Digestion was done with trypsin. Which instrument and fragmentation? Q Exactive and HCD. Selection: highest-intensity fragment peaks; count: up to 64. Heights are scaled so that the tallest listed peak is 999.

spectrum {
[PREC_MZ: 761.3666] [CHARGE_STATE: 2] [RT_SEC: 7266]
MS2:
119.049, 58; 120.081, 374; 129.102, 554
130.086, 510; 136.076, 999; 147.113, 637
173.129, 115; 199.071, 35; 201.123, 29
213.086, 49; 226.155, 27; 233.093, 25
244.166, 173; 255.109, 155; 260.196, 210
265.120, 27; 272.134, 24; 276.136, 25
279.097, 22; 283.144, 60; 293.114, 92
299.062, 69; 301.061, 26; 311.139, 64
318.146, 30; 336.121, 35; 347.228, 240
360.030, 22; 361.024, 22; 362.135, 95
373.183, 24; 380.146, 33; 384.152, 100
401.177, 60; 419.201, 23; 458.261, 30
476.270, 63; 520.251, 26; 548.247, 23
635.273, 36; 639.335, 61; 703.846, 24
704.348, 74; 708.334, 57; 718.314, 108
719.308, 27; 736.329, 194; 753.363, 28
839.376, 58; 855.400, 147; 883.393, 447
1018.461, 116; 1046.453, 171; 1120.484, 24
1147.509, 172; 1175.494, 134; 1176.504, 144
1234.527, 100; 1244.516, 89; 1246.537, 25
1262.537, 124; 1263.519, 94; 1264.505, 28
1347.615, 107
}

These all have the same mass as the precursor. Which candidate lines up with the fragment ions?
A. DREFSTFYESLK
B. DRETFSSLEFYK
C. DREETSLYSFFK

DREFSTFYESLK (A).

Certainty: 99%
Identified fragments: 120.081 -> immonium F; 129.102 -> y1-H2O; 130.086 -> y1-NH3; 136.076 -> immonium Y; 147.113 -> y1; 173.129 -> int. SL-CO; 201.123 -> int. SL; 255.109 -> b2-NH3; 260.196 -> y2; 265.120 -> int. YE-CO; 272.134 -> b2; 283.144 -> int. FY-CO; 293.114 -> int. YE; 311.139 -> int. FY; 347.228 -> y3; 362.135 -> int. YES-H2O; 373.183 -> a3; 380.146 -> int. YES; 384.152 -> b3-NH3; 401.177 -> b3; 458.261 -> y4-H2O; 476.270 -> y4; 520.251 -> a4; 548.247 -> b4; 635.273 -> b5; 639.335 -> y5; 703.846 -> y11²⁺; 708.334 -> a6; 718.314 -> b6-H2O; 719.308 -> b6-NH3; 736.329 -> b6; 855.400 -> a7; 883.393 -> b7; 1018.461 -> a8; 1046.453 -> b8; 1147.509 -> a9; 1175.494 -> b9; 1176.504 -> b9 M+1; 1234.527 -> a10; 1244.516 -> b10-H2O; 1262.537 -> b10